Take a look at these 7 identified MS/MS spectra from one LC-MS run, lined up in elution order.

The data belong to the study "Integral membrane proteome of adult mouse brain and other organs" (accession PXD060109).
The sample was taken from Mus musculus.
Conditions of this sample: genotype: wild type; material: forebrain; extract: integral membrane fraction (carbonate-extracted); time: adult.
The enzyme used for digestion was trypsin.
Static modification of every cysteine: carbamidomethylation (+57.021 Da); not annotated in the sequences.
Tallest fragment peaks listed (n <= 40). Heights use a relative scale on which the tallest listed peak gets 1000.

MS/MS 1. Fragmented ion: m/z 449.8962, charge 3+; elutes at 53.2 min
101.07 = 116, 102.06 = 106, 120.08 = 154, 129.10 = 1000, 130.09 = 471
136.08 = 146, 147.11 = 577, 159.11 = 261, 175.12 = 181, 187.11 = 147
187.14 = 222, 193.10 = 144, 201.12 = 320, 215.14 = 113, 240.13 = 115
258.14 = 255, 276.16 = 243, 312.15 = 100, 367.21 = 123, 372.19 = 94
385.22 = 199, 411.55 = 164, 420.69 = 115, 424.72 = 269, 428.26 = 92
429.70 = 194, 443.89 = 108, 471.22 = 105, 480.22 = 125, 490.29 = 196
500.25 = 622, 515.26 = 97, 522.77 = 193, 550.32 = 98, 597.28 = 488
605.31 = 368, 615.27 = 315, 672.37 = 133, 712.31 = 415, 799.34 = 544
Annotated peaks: y5 (605.31), y1 (175.12), b9++ (480.22), parent-H2O+++ (443.89), imm. E (102.06), b9-H2O++ (471.22), b7++ (372.19)
Candidate sequences: {"TGEKEPTSETLR": 0.90}

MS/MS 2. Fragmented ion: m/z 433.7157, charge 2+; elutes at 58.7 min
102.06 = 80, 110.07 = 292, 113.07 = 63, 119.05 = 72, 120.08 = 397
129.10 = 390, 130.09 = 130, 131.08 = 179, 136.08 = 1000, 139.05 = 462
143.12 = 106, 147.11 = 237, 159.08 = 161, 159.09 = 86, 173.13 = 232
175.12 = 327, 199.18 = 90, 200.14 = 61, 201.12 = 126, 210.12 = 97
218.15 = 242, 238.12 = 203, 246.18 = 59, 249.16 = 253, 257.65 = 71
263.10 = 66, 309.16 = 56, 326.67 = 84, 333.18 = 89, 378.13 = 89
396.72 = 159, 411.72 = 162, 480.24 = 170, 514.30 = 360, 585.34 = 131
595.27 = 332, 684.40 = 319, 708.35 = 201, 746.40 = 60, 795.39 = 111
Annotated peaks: imm. F (120.08), y1-H2O (129.10), y5 (595.27), y2 (218.15), y1 (147.11), y6 (708.35), a2 (131.08), y4 (480.24), b2 (159.08), y1-NH3 (130.09), y2-NH3 (201.12), y7 (795.39), DFD internal (378.13), y3 (333.18), y2-H2O (200.14)
Candidate sequences: {"ASLDFDAK": 0.99}

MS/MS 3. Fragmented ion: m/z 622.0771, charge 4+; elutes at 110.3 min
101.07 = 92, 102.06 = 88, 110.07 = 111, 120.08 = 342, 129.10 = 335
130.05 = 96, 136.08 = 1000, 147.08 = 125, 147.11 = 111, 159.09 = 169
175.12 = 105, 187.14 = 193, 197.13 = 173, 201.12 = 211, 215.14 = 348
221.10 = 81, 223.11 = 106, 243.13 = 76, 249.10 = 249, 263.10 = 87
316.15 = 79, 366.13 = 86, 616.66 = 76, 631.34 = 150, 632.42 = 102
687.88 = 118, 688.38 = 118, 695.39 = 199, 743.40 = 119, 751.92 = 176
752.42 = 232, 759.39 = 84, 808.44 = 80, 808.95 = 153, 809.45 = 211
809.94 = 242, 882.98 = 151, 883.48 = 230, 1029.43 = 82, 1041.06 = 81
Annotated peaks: imm. Y (136.08), a2 (215.14), imm. F (120.08), y1-H2O (129.10), y14++ 13C (809.94), y13++ 13C (752.42), y15++ 13C (883.48), y14++ (809.45), y12++ (695.39), y13++ (751.92), y15++ (882.98), y1 (147.11), y5 (632.42), a1 (102.06), FD internal (263.10), YSD internal (366.13), SDL internal (316.15), b2 (243.13)
Candidate sequences: {"ELYSDLFDIGEEKEGKPIFKK": 0.90}

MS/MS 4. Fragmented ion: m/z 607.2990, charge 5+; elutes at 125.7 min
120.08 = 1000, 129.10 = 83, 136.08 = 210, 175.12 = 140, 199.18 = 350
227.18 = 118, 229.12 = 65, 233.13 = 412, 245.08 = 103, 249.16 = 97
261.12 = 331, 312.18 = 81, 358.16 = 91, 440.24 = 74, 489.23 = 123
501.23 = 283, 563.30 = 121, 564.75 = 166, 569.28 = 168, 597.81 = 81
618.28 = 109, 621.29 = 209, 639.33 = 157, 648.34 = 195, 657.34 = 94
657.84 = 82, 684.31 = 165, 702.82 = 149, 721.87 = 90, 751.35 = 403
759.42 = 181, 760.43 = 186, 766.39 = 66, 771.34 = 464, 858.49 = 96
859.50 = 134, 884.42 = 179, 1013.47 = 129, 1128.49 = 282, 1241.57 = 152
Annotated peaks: imm. F (120.08), y6 (771.34), PY-CO internal (233.13), y12++ (751.35), a2 (199.18), PY internal (261.12), y12+++ (501.23), y9 (1128.49), imm. Y (136.08), y10++ (621.29), b11-H2O++ (648.34), y7 (884.42), y4 (569.28), y9++ (564.75), y5 (684.31), y10 (1241.57), y11++ (702.82), y1 (175.12), y8 (1013.47), PYID internal (489.23), b9++ (563.30), b2 (227.18), PYIDE internal (618.28), DE internal (245.08), b11++ (657.34), IDE internal (358.16), b12-H2O++ (721.87), y2 (312.18), b10-H2O++ (597.81), y3 (440.24), b13++ (766.39), ID internal (229.12)
Candidate sequences: {"LIKDHLFEESTFAPYIDELSDEQHR": 0.99}

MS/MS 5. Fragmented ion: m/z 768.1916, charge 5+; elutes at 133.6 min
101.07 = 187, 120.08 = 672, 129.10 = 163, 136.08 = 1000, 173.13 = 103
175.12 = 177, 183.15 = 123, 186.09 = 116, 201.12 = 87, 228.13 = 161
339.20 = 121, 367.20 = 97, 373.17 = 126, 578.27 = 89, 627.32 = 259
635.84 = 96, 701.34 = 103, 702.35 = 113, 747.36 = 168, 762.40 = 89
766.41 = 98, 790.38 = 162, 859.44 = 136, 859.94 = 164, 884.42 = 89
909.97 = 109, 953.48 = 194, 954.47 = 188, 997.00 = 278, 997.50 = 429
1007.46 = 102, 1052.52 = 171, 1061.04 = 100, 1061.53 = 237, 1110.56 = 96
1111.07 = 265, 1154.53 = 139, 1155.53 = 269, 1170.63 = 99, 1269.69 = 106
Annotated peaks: imm. Y (136.08), imm. F (120.08), y17++ 13C (997.50), y17++ (997.00), y18++ 13C (1061.53), y16++ (953.48), imm. Q (101.07), y1 (175.12), y18-NH3++ (1052.52), b6 (747.36), y14++ 13C (859.94), b2 (228.13), y14++ (859.44), DSGI internal (373.17), GQ internal (186.09), y15++ (909.97), y10 (1269.69), TV-CO internal (173.13), y18++ (1061.04), y9 (1170.63), y12++ (766.41), y19++ (1110.56), TV internal (201.12)
Candidate sequences: {"LNQYDLLGQTVDSGIVQSSTGEYVVMTTHFHLKR": 0.90}

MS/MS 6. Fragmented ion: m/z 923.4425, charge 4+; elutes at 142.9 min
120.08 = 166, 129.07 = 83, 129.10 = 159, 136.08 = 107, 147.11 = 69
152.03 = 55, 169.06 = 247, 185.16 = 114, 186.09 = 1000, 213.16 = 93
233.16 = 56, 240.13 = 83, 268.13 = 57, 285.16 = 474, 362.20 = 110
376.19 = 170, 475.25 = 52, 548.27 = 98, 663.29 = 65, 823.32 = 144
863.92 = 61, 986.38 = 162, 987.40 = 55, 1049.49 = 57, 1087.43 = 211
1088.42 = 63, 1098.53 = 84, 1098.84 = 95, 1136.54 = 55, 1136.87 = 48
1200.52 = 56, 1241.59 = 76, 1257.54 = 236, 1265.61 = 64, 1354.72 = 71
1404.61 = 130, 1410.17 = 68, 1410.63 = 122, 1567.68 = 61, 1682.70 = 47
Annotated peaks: b2 (186.09), b3 (285.16), b2-NH3 (169.06), y11 (1257.54), y9 (1087.43), LFD internal (376.19), imm. F (120.08), y8 (986.38), y1-H2O (129.10), y7 (823.32), y12 (1404.61), VL-CO internal (185.16), y3 (362.20), imm. Y (136.08), y5 (548.27), VL internal (213.16), y27+++ (1098.53), y1 (147.11), y6 (663.29), y21++ (1265.61), y13 (1567.68), y26+++ (1049.49), b3-NH3 (268.13), y10 (1200.52), VLFD internal (475.25), y14 (1682.70)
Candidate sequences: {"GQVLFDLVCEHLNLLEKDYFGLTYCDADSQK": 0.99}

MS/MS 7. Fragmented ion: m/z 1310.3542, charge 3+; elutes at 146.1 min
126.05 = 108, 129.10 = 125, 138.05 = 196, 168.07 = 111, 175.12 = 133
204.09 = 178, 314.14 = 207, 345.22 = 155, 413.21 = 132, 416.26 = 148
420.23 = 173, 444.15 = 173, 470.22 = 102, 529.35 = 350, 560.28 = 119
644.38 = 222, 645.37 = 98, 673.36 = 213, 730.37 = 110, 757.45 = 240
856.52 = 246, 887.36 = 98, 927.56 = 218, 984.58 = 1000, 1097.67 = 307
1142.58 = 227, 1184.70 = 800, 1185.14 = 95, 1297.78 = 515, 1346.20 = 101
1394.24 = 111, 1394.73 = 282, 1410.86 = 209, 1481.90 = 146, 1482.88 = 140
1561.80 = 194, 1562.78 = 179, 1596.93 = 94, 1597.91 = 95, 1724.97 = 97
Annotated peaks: y10 (984.58), y12 (1184.70), y13 (1297.78), y5 (529.35), y11 (1097.67), y27++ 13C (1394.73), y8 (856.52), y7 (757.45), b10 (1142.58), y6 (644.38), y9 (927.56), b6 (673.36), y14 (1410.86), b3 (314.14), b14 (1561.80), PCAD internal (444.15), PPPQ internal (420.23), y3 (345.22), y4 (416.26), y15 (1481.90), y1 (175.12), b4 (413.21), b5 (560.28), y27++ (1394.24), KPDE internal (470.22), a6 (645.37), y17 (1724.97), y16 (1596.93)
Candidate sequences: {"GQQVFLKPDEPPPQPCADSLQDALLSLGAVIDIAGLR": 0.99}